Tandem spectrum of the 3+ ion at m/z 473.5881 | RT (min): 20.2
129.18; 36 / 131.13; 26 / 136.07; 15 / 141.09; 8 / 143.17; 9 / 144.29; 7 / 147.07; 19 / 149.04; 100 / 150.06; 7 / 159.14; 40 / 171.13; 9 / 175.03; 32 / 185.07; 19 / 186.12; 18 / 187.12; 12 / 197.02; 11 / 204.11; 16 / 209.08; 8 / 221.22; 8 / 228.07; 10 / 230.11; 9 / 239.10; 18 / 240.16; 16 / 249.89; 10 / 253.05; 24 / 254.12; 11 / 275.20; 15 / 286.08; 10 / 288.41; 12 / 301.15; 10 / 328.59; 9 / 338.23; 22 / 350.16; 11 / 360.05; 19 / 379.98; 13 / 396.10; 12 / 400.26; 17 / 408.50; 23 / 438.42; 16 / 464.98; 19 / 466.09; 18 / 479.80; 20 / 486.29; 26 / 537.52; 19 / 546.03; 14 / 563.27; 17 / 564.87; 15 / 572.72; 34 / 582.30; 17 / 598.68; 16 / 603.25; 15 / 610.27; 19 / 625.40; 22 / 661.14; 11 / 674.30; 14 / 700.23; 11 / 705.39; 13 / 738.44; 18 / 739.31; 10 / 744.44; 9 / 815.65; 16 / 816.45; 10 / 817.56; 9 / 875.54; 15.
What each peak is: 147.07 -> y1, 204.11 -> y2, 275.20 -> y3, 625.40 -> y6, 738.44 -> y7, 875.54 -> y8, 546.03 -> y10 2+, 674.30 -> y13 2+, 159.14 -> b2, 572.72 -> b11 2+, 129.18 -> y1-H2O, 141.09 -> b2-H2O, 131.13 -> a2, 230.11 -> a3, 438.42 -> y8 2+ or b9-H2O 2+, 739.31 -> y7 M+1
Best hit: ASVANTHIVNHAGK
Match probability: 99%
Chemical formula: C60H99N21O19 | Bond coverage: 9 of 13 | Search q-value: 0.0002 | Source protein: Dioxygenase (MSMEI_6064, I7FMG4) | Protein positions: 108-121 | Order not fixed by the main ion series: V3-A4, N5-T6, V9-H11

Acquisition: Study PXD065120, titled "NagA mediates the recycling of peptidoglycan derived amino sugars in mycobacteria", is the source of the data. The specimen is from Mycolicibacterium smegmatis. Conditions of this sample: material: whole cells; medium: Middlebrook 7H9; time: mid-exponential phase (OD600 0.8); genotype: wild type. Digestion: trypsin. Instrument | Orbitrap Fusion. Fragment m/z values are accurate only to about 0.5.